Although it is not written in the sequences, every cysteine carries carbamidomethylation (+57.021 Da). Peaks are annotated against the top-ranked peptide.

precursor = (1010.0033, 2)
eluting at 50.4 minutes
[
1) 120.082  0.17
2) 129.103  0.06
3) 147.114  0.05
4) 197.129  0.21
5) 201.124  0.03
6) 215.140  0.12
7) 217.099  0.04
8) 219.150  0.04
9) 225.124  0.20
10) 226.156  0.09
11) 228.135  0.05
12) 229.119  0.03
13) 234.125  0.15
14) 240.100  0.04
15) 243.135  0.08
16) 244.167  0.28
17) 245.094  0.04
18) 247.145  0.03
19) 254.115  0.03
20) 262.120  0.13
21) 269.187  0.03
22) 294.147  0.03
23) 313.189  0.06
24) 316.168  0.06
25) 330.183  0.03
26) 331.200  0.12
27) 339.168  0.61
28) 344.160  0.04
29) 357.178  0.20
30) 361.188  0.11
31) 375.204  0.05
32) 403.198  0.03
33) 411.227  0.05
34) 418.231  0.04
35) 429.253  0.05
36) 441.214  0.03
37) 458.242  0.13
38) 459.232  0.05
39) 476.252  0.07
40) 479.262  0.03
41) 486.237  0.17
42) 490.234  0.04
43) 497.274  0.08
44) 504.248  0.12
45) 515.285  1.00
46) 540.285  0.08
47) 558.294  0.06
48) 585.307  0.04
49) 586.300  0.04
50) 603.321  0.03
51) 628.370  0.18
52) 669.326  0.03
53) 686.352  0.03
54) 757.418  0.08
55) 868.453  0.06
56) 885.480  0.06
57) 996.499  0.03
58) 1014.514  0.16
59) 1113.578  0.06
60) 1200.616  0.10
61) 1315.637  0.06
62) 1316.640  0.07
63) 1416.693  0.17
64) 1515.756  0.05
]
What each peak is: y(1) at 147.114, y(2) at 244.167, y(3) at 331.200, y(4) at 418.231, y(5) at 515.285, y(6) at 628.370, y(7) at 757.418, y(8) at 885.480, y(9) at 1014.514, y(10) at 1113.578, y(11) at 1200.616, y(12) at 1315.637, y(13) at 1416.693, y(14) at 1515.756, b(2) at 243.135, b(3) at 357.178, b(4) at 504.248, b(5) at 603.321, y(1)-H2O at 129.103, y(2)-H2O at 226.156, y(3)-H2O at 313.189, y(5)-H2O at 497.274, y(8)-NH3 at 868.453, y(9)-H2O at 996.499, b(2)-H2O at 225.124, b(3)-H2O at 339.168, b(4)-H2O at 486.237, b(5)-H2O at 585.307, b(6)-H2O at 686.352, a(2) at 215.140, a(4) at 476.252, int. VT at 201.124, int. FV-CO at 219.150, int. LN at 228.135, int. VE at 229.119, int. NF-CO at 234.125, int. FV at 247.145, int. NF at 262.120, int. NFV at 361.188, int. LNF at 375.204, immonium F at 120.082, y(12) M+1 at 1316.640
Leading candidate: ELNFVTDSVEQELPSSPK
Confidence: 99%
Elemental formula: C88H139N21O33
Mass error: +3.8 ppm
Matched intensity: 82%
Backbone bonds with an ion: 16 of 17
From protein: Centrosomal protein of 76 kDa (CEP76, Q8TAP6)
Position in protein: 68-85
Residues the ladder does not order: E1-L2

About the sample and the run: Species of origin: Homo sapiens. Digestion protease: trypsin. The spectra were recorded with HCD fragmentation.